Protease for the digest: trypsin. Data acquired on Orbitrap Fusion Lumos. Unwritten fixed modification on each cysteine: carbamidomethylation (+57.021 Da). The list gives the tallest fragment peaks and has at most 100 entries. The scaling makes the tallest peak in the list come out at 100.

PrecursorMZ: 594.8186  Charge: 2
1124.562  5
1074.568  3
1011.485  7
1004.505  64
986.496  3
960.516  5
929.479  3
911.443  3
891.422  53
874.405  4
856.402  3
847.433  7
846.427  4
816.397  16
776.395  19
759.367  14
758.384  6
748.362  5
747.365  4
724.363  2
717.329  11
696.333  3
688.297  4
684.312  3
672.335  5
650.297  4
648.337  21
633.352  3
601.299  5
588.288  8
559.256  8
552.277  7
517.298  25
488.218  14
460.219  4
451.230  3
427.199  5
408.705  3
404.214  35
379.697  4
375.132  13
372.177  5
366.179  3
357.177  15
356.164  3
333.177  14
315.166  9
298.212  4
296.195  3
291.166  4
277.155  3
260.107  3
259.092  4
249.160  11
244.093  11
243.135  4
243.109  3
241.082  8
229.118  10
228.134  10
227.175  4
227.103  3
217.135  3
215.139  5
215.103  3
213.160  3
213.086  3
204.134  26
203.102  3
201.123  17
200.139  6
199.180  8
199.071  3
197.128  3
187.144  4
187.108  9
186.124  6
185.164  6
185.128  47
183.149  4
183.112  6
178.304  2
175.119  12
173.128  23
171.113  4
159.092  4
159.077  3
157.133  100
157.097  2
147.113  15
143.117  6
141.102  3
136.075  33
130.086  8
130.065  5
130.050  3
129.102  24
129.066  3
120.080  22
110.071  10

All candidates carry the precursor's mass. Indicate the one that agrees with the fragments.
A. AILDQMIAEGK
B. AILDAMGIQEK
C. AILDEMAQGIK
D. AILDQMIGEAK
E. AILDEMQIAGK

A = AILDQMIAEGK.

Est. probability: 99%
Annotation: y1-H2O = 129.102, y1-NH3 = 130.086, y1 = 147.113, a2 = 157.133, b2 = 185.128, y2-H2O = 186.124, y2-NH3 = 187.108, int(IL-CO) = 199.180, int(LD-CO) = 201.123, y2 = 204.134, int(IL) = 227.175, int(LD) = 229.118, int(DQ) = 244.093, int(QM) = 260.107, b3 = 298.212, y3-H2O = 315.166, y3 = 333.177, int(LDQ) = 357.177, int(DQM) = 375.132, y7-H2O²⁺ = 379.697, y4 = 404.214, int(LDQM) = 488.218, y5 = 517.298, y6 = 648.337, b6 = 672.335, y7-H2O = 758.384, y7-NH3 = 759.367, y7 = 776.395, y8 = 891.422, y9-H2O = 986.496, y9 = 1004.505